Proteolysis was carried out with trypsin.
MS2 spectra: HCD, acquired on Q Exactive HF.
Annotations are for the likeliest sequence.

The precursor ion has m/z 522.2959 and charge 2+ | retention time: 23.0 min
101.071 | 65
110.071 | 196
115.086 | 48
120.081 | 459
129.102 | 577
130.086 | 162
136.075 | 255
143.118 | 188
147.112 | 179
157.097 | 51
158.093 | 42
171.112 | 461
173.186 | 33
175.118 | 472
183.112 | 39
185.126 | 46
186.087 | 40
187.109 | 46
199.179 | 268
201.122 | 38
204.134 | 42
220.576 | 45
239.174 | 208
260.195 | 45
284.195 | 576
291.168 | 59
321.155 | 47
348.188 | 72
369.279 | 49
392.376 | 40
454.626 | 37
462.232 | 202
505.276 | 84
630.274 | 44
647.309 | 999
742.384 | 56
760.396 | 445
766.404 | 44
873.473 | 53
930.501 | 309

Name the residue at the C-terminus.
Lysine, symbol K.

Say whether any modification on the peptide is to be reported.
No.

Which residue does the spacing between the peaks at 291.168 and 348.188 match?
Subtraction gives 57.020, which matches the residue mass of glycine (G) (57.021).

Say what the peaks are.
y1 (147.11); y2 (204.13); y3 (291.17); y4 (348.19); y5 (462.23); y7 (647.31); y8 (760.40); y9 (873.47); y10 (930.50); b2 (171.11); b3 (284.20); y1-H2O (129.10); y1-NH3 (130.09); y2-NH3 (187.11); y7-NH3 (630.27); y8-H2O (742.38); a2 (143.12); int GQ-CO (158.09); int GQ (186.09); Q immonium (101.07)

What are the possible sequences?
IGLIGQNGSGK [99%]